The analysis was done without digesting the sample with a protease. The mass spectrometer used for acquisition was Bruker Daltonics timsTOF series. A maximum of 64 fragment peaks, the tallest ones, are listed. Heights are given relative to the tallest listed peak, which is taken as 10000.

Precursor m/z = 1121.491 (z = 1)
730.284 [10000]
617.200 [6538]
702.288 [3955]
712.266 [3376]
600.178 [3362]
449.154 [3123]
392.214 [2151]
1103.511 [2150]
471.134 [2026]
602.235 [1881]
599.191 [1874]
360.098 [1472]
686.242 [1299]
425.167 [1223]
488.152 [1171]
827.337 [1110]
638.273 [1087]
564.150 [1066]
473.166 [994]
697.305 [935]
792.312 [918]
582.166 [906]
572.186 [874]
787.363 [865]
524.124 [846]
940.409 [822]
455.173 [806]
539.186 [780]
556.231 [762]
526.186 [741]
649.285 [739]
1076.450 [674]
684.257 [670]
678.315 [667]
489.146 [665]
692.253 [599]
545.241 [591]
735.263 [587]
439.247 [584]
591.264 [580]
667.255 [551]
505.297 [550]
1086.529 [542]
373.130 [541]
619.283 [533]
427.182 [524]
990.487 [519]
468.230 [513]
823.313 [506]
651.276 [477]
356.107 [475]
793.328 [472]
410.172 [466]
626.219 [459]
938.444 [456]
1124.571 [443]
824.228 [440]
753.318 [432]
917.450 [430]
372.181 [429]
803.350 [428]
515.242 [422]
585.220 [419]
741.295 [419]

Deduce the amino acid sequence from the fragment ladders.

The precursor m/z of 1121.491 at charge 1+ translates to a neutral mass of 1120.484 Da.

The b ions, taken from the N-terminus, build up from a proton (1.007):
b 373.130: +372.123 = residues left unassigned
b 488.152: +115.022 = D
b 617.200: +129.048 = E
b 730.284: +113.084 = L/I
b 827.337: +97.053 = P
b 940.409: +113.072 = L/I
From the final b ion to the full peptide (MH+, water subtracted): 163.07 = Y

Partial sequence: [372.123]DELPLY. Read L as L or I.

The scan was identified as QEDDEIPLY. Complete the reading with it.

Gap 372.123 -> QED (372.128)
Peptide mass: 1120.492 Da (calculated).

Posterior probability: 0.99
Peak annotations:
  392.21 y3
  505.30 y4
  373.13 b3
  488.15 b4
  617.20 b5
  730.28 b6
  827.34 b7
  940.41 b8
  471.13 b4-NH3
  599.19 b5-H2O
  600.18 b5-NH3
  712.27 b6-H2O
  702.29 a6
  360.10 int EDD
  489.15 int EDDE